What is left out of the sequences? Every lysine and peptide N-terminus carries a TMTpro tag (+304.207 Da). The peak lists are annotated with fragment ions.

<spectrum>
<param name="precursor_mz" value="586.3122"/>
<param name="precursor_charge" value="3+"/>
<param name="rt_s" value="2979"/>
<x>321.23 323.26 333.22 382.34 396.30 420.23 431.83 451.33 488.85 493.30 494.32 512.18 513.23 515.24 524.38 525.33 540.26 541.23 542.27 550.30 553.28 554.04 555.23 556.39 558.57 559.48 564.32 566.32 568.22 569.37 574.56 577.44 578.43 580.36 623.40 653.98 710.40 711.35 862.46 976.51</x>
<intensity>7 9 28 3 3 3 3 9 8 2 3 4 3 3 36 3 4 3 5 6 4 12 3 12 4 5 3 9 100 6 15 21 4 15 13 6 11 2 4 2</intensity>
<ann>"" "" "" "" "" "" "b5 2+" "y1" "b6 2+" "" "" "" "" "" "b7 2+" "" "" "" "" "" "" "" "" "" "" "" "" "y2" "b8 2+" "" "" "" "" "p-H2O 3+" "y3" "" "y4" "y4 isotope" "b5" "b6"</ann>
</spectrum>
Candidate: ELDEANASGDK [probable, 90%]
Calculated monoisotopic mass: 1755.9136 Da
Precursor error: +0.7 ppm
Matched intensity: 54%
Protein's organism: Drosophila melanogaster
Measured neutral mass: 1755.915 Da

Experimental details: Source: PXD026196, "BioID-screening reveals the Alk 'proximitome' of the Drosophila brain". Taxon: Drosophila melanogaster. Recorded for this sample: material: larval brain; extract: streptavidin pull-down of biotinylated proteins. Enzymatic digestion was performed using trypsin. MS/MS on Orbitrap Fusion Lumos, fragmentation by CID. The fragment scans are low resolution (about ±0.5 m/z).